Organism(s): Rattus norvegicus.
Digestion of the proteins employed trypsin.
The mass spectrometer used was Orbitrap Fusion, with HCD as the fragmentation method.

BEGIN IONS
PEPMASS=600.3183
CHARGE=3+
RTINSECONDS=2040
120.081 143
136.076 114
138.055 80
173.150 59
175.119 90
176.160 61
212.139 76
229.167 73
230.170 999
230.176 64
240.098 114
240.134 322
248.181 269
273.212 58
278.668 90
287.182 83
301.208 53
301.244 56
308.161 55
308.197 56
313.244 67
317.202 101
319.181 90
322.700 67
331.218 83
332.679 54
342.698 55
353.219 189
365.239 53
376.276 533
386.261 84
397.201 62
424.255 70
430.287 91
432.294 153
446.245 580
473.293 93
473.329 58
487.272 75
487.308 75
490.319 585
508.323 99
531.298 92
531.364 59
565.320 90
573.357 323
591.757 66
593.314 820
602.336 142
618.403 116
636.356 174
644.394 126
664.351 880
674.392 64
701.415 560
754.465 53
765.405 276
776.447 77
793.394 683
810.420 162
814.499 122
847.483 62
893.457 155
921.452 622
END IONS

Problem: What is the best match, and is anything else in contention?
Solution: {"(+229.16)-TDFAEQLGAM(+15.99)NK(+229.16)": 0.99}

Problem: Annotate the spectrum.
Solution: 230.170 (cleaved tag) | 664.351 (b4) | 593.314 (b3) | 793.394 (b5) | 921.452 (b6) | 490.319 (y2) | 446.245 (b2) | 701.415 (y5-CH4SO) | 376.276 (y1) | 573.357 (y3-CH4SO) | 636.356 (a4) | 893.457 (a6) | 120.081 (imm F) | 644.394 (y4-CH4SO) | 814.499 (y6-CH4SO) | 473.293 (y2-NH3) | 319.181 (y3²⁺) | 565.320 (a3) | 331.218 (b1) | 287.182 (y3-CH4SO²⁺)

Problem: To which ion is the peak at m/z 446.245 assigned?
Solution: The peak at m/z 446.245 is assigned to b2, which represents the first 2 residues (TD), charge 1+.